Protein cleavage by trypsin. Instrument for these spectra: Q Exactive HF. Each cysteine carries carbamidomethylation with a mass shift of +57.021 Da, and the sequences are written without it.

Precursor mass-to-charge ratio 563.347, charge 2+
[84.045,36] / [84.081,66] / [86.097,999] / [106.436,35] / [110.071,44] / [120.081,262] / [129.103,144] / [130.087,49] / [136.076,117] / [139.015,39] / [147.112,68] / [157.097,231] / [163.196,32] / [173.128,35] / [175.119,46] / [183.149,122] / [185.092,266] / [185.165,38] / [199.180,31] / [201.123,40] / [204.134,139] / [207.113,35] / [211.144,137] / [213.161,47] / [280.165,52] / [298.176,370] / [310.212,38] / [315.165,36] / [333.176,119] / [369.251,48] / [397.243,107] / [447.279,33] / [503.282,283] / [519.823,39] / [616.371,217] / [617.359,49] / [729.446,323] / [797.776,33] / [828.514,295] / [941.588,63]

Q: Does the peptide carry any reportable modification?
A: None.

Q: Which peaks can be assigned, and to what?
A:
ion	m/z
y1 +K	147.112
y2 +G	204.134
y3 +E	333.176
y5 +GL	503.282
y6 +L	616.371
y7 +L	729.446
y8 +V	828.514
y9 +L	941.588
y10++ +P	519.823
b2 +SP	185.092
b3 +L	298.176
b4 +V	397.243
y1-H2O	129.103
y1-NH3	130.087
y3-H2O	315.165
b3-H2O	280.165
a2	157.097
a4	369.251
internal PL-CO	183.149
internal LV-CO	185.165
internal PL	211.144
internal LV	213.161
internal PLV	310.212
imm(E-H2O)	84.045
imm(K-NH3)	84.081
imm(L/I)	86.097

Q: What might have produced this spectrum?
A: SPLVLLGLEGK - firm

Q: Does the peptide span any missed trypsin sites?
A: No missed cleavages.

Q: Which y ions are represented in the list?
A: y1, y2, y3, y5, y6, y7, y8, y9 and y10.